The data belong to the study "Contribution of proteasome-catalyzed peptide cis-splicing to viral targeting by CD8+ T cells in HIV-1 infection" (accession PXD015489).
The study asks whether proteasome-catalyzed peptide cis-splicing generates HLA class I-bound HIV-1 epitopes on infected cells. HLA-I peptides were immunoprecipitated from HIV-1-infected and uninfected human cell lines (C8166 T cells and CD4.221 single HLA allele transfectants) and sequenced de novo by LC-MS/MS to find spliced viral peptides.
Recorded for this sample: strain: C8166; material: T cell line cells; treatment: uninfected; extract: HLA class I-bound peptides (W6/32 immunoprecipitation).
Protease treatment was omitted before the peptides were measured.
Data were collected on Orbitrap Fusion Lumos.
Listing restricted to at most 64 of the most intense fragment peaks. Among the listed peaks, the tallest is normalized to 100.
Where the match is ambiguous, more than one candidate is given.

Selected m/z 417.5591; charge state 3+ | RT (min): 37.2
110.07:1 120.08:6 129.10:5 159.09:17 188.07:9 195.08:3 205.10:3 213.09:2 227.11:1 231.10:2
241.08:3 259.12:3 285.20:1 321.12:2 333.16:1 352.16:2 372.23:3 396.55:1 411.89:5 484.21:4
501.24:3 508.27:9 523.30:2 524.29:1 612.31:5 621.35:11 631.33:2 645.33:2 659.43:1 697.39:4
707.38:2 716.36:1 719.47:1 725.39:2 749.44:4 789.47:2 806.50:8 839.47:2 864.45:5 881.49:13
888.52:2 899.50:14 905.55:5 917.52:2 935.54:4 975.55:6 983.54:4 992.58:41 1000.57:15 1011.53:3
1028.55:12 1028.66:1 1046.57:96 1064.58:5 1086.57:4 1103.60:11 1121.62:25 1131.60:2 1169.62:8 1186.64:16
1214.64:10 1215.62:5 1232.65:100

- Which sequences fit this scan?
  EESRKLRFW
Conf.: 99%

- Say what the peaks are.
  imm. F at 120.08, imm. W at 159.09, y1 at 205.10, a2 at 231.10, b2-H2O at 241.08, int(RK) at 285.20, y2 at 352.16, int(SRK) at 372.23, b4-H2O at 484.21, y3 at 508.27, b5-H2O at 612.31, y4 at 621.35, b6-H2O at 725.39, y5 at 749.44, b7-H2O at 881.49, y6-NH3 at 888.52, b7 at 899.50, y6 at 905.55, y7-NH3 at 975.55, y7 at 992.58, b8 at 1046.57, y8-H2O at 1103.60, y8 at 1121.62

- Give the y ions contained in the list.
  y1, y2, y3, y4, y5, y6, y7 and y8.

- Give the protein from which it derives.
  tRNA pseudouridine synthase-like 1 (PUSL1, Q8N0Z8), residues 212 to 220.

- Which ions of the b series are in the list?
  b7 and b8.

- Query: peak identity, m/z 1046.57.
  m/z 1046.57 is labelled b8, which refers to the first 8 residues (EESRKLRF), charge 1+.